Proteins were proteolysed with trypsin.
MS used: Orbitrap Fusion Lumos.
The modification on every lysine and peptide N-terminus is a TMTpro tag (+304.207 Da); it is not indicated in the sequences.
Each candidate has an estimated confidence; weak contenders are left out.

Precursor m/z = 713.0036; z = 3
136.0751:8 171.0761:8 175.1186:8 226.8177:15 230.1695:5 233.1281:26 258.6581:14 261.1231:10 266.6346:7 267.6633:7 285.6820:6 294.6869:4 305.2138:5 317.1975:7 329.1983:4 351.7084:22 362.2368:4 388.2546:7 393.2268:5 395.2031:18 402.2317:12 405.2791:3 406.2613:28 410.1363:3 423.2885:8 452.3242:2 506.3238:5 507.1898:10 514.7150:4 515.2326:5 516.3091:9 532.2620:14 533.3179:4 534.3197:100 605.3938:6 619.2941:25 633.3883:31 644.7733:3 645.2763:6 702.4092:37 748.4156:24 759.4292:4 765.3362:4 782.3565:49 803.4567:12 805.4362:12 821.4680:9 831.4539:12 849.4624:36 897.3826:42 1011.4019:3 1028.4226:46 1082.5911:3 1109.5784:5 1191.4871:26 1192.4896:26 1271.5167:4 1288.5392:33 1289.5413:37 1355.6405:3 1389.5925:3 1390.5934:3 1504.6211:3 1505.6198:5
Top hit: TQVS[Formyl]TPYMDYSHGYR, high
Formula: C88[13C]7H138N22[15N]2O30S
Calculated monoisotopic mass: 2135.9907 Da
Share of listed intensity explained: 77%
Protein's organism: Bdellovibrio bacteriovorus
Residues whose order the peaks leave open: G13-Y14
Fragment assignments:
136.0751 8 immonium Y
171.0761 8 n/a
175.1186 8 y1
226.8177 15 n/a
230.1695 5 n/a
233.1281 26 int PY-CO
258.6581 14 n/a
261.1231 10 int PY
266.6346 7 y4++
267.6633 7 n/a
285.6820 6 n/a
294.6869 4 n/a
305.2138 5 cleaved tag
317.1975 7 n/a
329.1983 4 n/a
351.7084 22 n/a
362.2368 4 n/a
388.2546 7 n/a
393.2268 5 n/a
395.2031 18 y3
402.2317 12 n/a
405.2791 3 n/a
406.2613 28 b1
410.1363 3 int YMD
423.2885 8 n/a
452.3242 2 n/a
506.3238 5 a2
507.1898 10 int PYMD
514.7150 4 y8++
515.2326 5 y4-NH3
516.3091 9 b2-H2O
532.2620 14 y4
533.3179 4 n/a
534.3197 100 b2
605.3938 6 a3
619.2941 25 y5
633.3883 31 b3
644.7733 3 y10++
645.2763 6 n/a
702.4092 37 n/a
748.4156 24 b4
759.4292 4 n/a
765.3362 4 y6-NH3
782.3565 49 y6
803.4567 12 n/a
805.4362 12 n/a
821.4680 9 a5
831.4539 12 b5-H2O
849.4624 36 b5
897.3826 42 y7
1011.4019 3 y8-NH3
1028.4226 46 y8
1082.5911 3 n/a
1109.5784 5 b7
1191.4871 26 y9
1192.4896 26 y9 M+1
1271.5167 4 y10-NH3
1288.5392 33 y10
1289.5413 37 y10 M+1
1355.6405 3 b9
1389.5925 3 y11
1390.5934 3 y11 M+1
1504.6211 3 y12
1505.6198 5 y12 M+1